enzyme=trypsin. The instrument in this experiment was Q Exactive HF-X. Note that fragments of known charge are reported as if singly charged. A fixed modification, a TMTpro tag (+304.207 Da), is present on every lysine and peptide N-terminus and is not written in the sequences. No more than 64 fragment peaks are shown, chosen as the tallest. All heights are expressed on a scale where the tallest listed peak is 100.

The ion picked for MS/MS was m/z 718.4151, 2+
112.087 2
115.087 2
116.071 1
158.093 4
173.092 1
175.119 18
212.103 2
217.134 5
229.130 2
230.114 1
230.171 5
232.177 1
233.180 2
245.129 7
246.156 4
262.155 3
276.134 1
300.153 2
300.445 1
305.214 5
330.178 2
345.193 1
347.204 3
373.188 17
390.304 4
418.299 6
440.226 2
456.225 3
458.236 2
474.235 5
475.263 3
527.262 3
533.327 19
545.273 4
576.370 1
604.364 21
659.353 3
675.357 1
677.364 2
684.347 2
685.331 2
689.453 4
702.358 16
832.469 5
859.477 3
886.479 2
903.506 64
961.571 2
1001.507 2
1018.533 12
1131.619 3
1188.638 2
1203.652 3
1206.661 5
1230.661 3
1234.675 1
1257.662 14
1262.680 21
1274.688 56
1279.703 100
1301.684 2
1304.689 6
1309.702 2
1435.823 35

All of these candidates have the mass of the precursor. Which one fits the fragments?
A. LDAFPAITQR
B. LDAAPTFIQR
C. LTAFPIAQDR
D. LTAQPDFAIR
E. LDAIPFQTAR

Result: E, LDAIPFQTAR. b and y ions matched in the spectrum: 7 for A, 7 for B, 3 for C, 3 for D and 11 for E.

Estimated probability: 0.99
Peak labels:
y8	903.506
precursor	1435.823
b3	604.364
b2	533.327
y1	175.119
PFQ internal	373.188
y6-NH3	702.358
y9	1018.533
b1	418.299
PFQT internal	474.235
cleaved tag	305.214
y7	832.469
y1-NH3	158.093
a1	390.304
y2	246.156
PFQTA internal	545.273
y3	347.204
y4	475.263
Imm-R-NH3	112.087
y3-NH3	330.178
y4-NH3	458.236
y2-NH3	229.130
b6	961.571
y9-NH3	1001.507
y8-NH3	886.479
a3	576.370